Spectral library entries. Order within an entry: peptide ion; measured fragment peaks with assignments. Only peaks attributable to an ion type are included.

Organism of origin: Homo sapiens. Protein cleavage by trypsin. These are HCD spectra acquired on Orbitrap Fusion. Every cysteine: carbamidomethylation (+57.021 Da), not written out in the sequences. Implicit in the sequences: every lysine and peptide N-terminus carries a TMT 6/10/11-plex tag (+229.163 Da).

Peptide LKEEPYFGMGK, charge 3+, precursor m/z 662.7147
120.080 = 139 (Imm-F);
136.075 = 239 (Imm-Y);
230.170 = 999 (tag ion);
315.258 = 115 (a1);
343.254 = 284 (b1);
376.275 = 253 (y1);
415.281 = 130 (b3²⁺);
433.295 = 220 (y2);
479.801 = 338 (b4²⁺);
528.327 = 217 (b5²⁺);
609.858 = 139 (b6²⁺);
621.356 = 336 (y4);
711.904 = 70 (b8²⁺);
768.425 = 205 (y5);
958.599 = 79 (b4);
1028.543 = 187 (y7)
Confidence: 99%

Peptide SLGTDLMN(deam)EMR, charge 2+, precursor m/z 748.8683
158.093 = 141 (y1-NH3);
175.119 = 407 (y1);
230.170 = 999 (tag ion);
289.134 = 82 (y2-NH3);
289.207 = 95 (a1);
306.159 = 368 (y2);
317.202 = 227 (b1);
402.291 = 59 (a2);
430.285 = 76 (b2);
435.202 = 317 (y3);
487.309 = 67 (b3);
703.382 = 426 (b5);
794.353 = 303 (y6);
816.462 = 159 (b6);
1062.532 = 207 (b8);
1067.447 = 107 (y9);
1180.531 = 64 (y10)
Confidence: 99%